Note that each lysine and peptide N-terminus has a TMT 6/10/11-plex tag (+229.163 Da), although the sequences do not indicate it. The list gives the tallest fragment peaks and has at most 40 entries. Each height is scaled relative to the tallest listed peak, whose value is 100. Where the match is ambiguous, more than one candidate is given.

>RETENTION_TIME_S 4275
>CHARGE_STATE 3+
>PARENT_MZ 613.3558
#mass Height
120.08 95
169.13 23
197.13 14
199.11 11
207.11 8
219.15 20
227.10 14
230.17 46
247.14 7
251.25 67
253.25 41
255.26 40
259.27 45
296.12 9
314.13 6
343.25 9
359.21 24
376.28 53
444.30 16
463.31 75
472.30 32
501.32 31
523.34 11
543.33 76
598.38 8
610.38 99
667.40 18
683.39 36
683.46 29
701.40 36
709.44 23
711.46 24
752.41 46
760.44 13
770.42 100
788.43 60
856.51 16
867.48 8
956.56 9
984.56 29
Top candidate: LTGPIPESFGSFK - 99%
Formula: C81[13C]8H138N16[15N]2O23
Theoretical neutral mass: 1837.0391 Da
Mass error: +3.5 ppm
Cleavages seen: 9 of 12
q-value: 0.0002
Peak annotations: 610.38 is y3; 120.08 is F immonium; 376.28 is y1; 230.17 is whole tag; 501.32 is b3; 683.46 is a5; 711.46 is b5; 667.40 is y4; 444.30 is b2; 523.34 is y2; 296.12 is int(PES-H2O); 343.25 is b1; 598.38 is b4; 314.13 is int(PES)
Probable co-eluting peptide: ELAASSPVFVFSK [z=3] - 463.31 is y2; 472.30 is b2; 543.33 is b3; 701.40 is b5; 709.44 is y4; 788.43 is b6; 856.51 is y5; 984.56 is b8

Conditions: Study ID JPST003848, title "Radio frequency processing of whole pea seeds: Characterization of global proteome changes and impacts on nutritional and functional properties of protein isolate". Source organism: Lathyrus oleraceus subsp. oleraceus. Recorded for this sample: material: seed protein isolate. Proteins were digested with trypsin. These spectra were measured on Q Exactive.